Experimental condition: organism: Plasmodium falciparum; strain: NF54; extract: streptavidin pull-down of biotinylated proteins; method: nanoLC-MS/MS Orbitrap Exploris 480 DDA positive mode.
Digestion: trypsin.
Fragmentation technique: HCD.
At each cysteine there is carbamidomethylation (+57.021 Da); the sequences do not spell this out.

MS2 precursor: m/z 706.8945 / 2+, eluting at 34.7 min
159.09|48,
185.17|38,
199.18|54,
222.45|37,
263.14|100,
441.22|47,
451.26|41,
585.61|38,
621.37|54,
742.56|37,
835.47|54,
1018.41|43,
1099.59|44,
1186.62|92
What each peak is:
263.14	int. YV
1186.62	y10
199.18	a2
621.37	y5
835.47	y7
1099.59	y9
451.26	y3
Interpretation: ILSTYVDGIIYR [0.90]
Error: +2.4 ppm
Intensity explained: 60%
Cleavages seen: 5 of 11
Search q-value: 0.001
Precursor neutral mass: 1411.774 Da